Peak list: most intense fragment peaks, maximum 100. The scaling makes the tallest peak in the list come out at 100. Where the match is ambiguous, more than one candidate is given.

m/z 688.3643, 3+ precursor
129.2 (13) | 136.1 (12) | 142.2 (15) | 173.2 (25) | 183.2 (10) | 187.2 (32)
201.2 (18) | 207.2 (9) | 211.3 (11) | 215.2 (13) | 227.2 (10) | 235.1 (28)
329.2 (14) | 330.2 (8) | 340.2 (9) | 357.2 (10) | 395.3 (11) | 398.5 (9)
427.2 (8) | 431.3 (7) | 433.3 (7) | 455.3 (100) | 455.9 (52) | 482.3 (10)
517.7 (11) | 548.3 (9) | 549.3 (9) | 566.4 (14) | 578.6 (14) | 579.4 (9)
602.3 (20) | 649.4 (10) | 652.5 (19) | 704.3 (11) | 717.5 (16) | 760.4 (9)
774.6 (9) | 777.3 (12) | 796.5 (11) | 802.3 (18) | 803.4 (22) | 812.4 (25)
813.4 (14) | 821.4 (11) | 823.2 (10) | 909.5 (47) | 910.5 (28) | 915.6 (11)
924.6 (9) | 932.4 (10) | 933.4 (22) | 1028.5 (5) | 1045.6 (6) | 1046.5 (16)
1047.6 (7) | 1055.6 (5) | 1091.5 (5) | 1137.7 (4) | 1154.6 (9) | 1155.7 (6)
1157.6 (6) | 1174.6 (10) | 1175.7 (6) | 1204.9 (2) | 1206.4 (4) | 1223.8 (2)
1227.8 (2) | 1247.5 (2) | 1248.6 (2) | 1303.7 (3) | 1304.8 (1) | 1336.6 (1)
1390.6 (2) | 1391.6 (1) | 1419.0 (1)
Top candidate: AYVPLESPPTVPPLPNESR (firm)
Chemical formula: C94H147N23O29; Theoretical neutral mass: 2062.0735 Da; Mass error: -1.2 ppm; Measured neutral mass: 2062.071 Da
Ions assigned: 602.3 -> y(5) | 812.4 -> y(7) | 909.5 -> y(8) | 455.3 -> y(8)²⁺ | 1303.7 -> y(12) | 652.5 -> y(12)²⁺ | 1390.6 -> y(13) | 235.1 -> b(2) | 431.3 -> b(4) | 1055.6 -> b(10) | 1154.6 -> b(11) | 1091.5 -> y(10)-H2O | 207.2 -> a(2) | 760.4 -> b(7) or y(14)²⁺ | 136.1 -> imm. Y | 813.4 -> y(7) 13C | 910.5 -> y(8) 13C | 1155.7 -> b(11) 13C | 1304.8 -> y(12) 13C | 1391.6 -> y(13) 13C

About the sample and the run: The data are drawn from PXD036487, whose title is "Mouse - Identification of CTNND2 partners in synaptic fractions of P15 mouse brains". Sample origin: Mus musculus. Experimental condition: strain: Swiss; material: brain synaptic membrane fraction; time: postnatal day 15. Digestion was done with trypsin. Data were collected with HCD fragmentation on Orbitrap Fusion. MS2 resolution: low (0.5 m/z tolerance).